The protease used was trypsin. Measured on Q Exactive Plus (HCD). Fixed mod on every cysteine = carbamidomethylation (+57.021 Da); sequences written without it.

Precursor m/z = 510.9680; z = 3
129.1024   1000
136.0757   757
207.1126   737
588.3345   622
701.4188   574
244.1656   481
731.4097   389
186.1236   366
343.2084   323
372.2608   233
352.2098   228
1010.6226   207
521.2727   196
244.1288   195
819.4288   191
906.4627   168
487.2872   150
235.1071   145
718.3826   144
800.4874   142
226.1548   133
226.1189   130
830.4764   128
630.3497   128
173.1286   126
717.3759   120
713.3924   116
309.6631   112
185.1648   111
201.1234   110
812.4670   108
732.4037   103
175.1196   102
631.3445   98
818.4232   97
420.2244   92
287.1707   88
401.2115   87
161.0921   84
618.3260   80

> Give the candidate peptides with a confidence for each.
1. AYGKTPLVLTDKPK | 99%

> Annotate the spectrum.
129.1024 -> y1-H2O, 136.0757 -> Imm-Y, 186.1236 -> internal GK, 207.1126 -> a2, 226.1548 -> y2-H2O, 235.1071 -> b2, 244.1288 -> internal DK, 244.1656 -> y2, 287.1707 -> internal GKT, 309.6631 -> b6²⁺, 372.2608 -> y3, 420.2244 -> b4, 487.2872 -> y4, 521.2727 -> b5, 588.3345 -> y5, 618.3260 -> b6, 701.4188 -> y6, 713.3924 -> b7-H2O, 731.4097 -> b7, 800.4874 -> y7, 812.4670 -> b8-H2O, 830.4764 -> b8, 1010.6226 -> y9